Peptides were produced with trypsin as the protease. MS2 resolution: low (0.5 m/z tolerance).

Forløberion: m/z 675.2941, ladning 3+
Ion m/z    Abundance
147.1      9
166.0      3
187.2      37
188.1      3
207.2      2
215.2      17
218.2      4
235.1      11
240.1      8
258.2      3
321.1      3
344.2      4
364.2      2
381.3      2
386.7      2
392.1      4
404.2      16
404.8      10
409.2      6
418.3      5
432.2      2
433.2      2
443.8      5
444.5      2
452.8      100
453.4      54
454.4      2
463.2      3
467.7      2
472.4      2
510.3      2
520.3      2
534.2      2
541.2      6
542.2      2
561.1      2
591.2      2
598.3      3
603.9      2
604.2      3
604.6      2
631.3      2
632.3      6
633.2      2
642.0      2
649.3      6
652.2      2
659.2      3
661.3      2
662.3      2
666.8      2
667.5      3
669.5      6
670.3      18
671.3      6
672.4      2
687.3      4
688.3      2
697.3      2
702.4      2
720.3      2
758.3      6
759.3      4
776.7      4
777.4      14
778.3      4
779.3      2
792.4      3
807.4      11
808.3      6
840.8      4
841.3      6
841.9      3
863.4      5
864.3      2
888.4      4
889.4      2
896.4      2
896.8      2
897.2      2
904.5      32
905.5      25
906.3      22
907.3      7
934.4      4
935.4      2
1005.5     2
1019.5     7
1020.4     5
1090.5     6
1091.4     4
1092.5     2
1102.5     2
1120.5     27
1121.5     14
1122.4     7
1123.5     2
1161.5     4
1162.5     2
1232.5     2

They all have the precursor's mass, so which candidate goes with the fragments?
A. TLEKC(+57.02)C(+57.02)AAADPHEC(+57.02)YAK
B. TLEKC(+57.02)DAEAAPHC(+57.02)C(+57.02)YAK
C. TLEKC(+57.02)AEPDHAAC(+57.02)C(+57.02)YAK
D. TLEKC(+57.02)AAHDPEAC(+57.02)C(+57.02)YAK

A: TLEKC(+57.02)C(+57.02)AAADPHEC(+57.02)YAK. Matches (b and y ions) = 29 for A, 16 for B, 15 for C and 15 for D.

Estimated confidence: 99%
Labelled peaks: y1 at 147.1 | y2 at 218.2 | y3 at 381.3 | y4 at 541.2 | y5 at 670.3 | y6 at 807.4 | y6^2 at 404.2 | y7 at 904.5 | y7^2 at 452.8 | y8 at 1019.5 | y8^2 at 510.3 | y9 at 1090.5 | y10 at 1161.5 | y11 at 1232.5 | b2 at 215.2 | b3 at 344.2 | b4 at 472.4 | b5 at 632.3 | b6 at 792.4 | b7 at 863.4 | b7^2 at 432.2 | b8 at 934.4 | b8^2 at 467.7 | b9 at 1005.5 | b10 at 1120.5 | a2 at 187.2 | y4 isotope at 542.2 | b5 isotope at 633.2 | y5 isotope at 671.3 | y6 isotope at 808.3 | b7 isotope at 864.3 | b8 isotope at 935.4 | y8 isotope at 1020.4 | y9 isotope at 1091.4 | b10 isotope at 1121.5 | y10 isotope at 1162.5